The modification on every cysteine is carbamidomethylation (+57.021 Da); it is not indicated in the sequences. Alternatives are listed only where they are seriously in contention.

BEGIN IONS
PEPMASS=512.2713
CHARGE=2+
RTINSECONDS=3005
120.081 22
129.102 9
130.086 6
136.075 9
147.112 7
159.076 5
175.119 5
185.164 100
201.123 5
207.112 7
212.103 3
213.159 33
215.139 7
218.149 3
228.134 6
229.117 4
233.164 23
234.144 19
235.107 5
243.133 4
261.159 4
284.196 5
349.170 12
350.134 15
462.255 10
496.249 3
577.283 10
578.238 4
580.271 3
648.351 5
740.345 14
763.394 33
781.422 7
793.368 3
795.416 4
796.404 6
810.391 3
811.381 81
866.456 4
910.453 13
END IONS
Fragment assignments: y1 +K 147.112, y2 +S 234.144, y3 +D 349.170, y4 +L 462.255, y5 +D 577.283, y6 +Y 740.345, y7 +A 811.381, y8 +V 910.453, b2 +LV 213.159, b3 +A 284.196, y1-H2O 129.102, y1-NH3 130.086, y7-H2O 793.368, a2 185.164, int(DL-CO) 201.123, int(AY-CO) 207.112, int(DL) 229.117, int(AY) 235.107, int(AYD) 350.134, immonium Y 136.075
Match: LVAYDLDSK - 99%
Mods: none
Precursor mass error: -0.4 ppm
Bond coverage: 8 of 8
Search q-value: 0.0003
Neutral mass: 1022.528 Da
Stretches of unproven order: none

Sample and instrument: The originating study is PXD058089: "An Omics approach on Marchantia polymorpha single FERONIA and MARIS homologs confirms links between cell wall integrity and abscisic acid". Sample from Marchantia polymorpha. Conditions of this sample: run type: fraction series; material: thallus with rhizoids; pooled conditions: Tak-1, Tak-2, Mpfer-1, Mpmri-1; extract: strong cation exchange fractionation; fraction: SCX fraction 5. Protease: trypsin. The measurements used Q Exactive Plus as the mass spectrometer and HCD for fragmentation.